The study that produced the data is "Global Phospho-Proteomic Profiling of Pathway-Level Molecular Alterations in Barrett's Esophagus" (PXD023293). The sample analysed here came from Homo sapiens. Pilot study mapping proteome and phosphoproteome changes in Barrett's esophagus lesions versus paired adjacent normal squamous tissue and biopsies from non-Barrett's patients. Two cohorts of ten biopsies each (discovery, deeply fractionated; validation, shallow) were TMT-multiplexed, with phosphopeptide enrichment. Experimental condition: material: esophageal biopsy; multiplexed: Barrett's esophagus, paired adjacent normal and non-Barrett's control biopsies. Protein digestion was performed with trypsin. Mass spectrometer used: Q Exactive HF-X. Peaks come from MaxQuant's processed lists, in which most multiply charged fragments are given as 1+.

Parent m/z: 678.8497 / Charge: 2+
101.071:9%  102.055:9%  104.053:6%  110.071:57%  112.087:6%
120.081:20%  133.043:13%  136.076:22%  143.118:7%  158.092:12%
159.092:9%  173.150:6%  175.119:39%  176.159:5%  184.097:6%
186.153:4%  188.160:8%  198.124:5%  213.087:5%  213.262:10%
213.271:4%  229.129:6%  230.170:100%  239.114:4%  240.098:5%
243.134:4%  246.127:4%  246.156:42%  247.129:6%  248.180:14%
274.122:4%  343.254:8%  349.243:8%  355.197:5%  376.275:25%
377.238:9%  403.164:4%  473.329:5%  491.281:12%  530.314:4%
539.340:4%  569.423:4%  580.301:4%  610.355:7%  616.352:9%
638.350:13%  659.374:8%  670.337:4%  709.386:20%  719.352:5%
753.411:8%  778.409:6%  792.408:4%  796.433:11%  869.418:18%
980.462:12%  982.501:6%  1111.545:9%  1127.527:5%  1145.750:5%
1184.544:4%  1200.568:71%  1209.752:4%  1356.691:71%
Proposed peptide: [TMT6plex]-FNFAC[Carbamidomethyl]LEAR (0.99)
Calculated monoisotopic mass: 1355.6859 Da; Mass error: -0.8 ppm; Intensity explained: 53%; Bond coverage: 8 of 8; Protein match: Malonyl-CoA-acyl carrier protein transacylase, mitochondrial (MCAT, Q8IVS2)
Peaks accounted for: 175.119 y1; 246.156 y2; 719.352 y6; 980.462 y8; 377.238 b1; 491.281 b2; 638.350 b3; 709.386 b4; 869.418 b5; 982.501 b6; 1111.545 b7; 158.092 y1-NH3; 229.129 y2-NH3; 349.243 a1; 610.355 a3; 670.337 precursor-NH3++; 1356.691 precursor; 403.164 internal C[Carbamidomethyl]LE; 102.055 imm(E); 112.087 imm(R-NH3); 120.081 imm(F); 133.043 imm(C(cam)); 230.170 whole tag